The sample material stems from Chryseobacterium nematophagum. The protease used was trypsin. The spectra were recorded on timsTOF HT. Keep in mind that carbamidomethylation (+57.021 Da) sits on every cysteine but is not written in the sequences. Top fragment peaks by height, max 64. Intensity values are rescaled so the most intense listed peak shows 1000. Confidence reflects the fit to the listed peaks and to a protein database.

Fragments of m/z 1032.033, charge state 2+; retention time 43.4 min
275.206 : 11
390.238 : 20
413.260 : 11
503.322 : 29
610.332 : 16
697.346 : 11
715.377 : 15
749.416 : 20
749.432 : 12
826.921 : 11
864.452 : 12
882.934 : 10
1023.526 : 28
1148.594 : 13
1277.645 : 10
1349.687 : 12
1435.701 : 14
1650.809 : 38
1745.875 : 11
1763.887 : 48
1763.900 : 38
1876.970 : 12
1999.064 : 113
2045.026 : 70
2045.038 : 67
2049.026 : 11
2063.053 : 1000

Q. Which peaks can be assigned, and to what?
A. 2063.05 = precursor; 1763.89 = y17; 1650.81 = y16; 503.32 = y4; 1023.53 = precursor-NH3(2+); 749.42 = y6; 390.24 = y3; 610.33 = b5-H2O; 715.38 = b6; 1435.70 = y14; 1148.59 = y11; 864.45 = y7; 1876.97 = y18; 275.21 = y2; 413.26 = b3; 1745.88 = y17-H2O; 1277.65 = y12

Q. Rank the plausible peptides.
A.
1) WLITNSAEGGGLDM[+15.9949]VIDKK | almost certain, 99%

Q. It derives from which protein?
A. Alkyl hydroperoxide reductase (D1632_09665, A0A3M7LCQ6), residues 77 to 95 (not unique: other genes encoding it, 1).